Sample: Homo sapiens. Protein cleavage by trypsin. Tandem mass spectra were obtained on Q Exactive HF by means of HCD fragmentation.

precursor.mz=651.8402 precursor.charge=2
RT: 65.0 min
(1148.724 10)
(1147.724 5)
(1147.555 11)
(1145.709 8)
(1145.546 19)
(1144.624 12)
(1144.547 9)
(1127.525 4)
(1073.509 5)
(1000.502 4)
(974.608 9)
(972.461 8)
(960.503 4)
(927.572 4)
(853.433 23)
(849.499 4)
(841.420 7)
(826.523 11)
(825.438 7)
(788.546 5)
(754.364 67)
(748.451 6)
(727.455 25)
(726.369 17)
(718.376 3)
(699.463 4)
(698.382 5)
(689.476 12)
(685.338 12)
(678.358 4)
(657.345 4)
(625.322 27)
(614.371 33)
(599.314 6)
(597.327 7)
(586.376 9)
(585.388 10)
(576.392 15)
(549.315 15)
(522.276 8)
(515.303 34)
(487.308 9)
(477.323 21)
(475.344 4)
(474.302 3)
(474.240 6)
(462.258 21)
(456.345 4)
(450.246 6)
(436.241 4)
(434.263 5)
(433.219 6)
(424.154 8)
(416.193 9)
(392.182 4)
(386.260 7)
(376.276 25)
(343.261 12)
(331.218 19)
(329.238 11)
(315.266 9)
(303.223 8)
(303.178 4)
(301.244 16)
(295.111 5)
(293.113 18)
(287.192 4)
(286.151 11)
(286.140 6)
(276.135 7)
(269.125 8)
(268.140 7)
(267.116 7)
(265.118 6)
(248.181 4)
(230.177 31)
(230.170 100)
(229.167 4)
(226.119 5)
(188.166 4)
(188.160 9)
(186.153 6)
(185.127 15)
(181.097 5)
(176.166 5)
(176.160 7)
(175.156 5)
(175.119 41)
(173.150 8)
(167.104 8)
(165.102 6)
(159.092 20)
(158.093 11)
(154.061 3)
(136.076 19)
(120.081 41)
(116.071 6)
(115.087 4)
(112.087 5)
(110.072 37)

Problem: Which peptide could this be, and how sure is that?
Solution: (+229.16)-TMYEVFQR
Probability: 99%

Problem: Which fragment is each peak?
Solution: y1 at 175.119, y2 at 303.178, y3 at 450.246, y4 at 549.315, y5 at 678.358, y6 at 841.420, y7 at 972.461, b1 at 331.218, b2 at 462.258, b3 at 625.322, b4 at 754.364, b5 at 853.433, b6 at 1000.502, y1-NH3 at 158.093, y2-NH3 at 286.151, y3-NH3 at 433.219, a1 at 303.223, a2 at 434.263, a3 at 597.327, a4 at 726.369, a5 at 825.438, internal-YEV at 392.182, internal-MYE at 424.154, immonium R-NH3 at 112.087, immonium F at 120.081, immonium Y at 136.076, tag ion at 230.170

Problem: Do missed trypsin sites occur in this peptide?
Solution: Zero.

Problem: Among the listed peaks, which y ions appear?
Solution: y1, y2, y3, y4, y5, y6 and y7.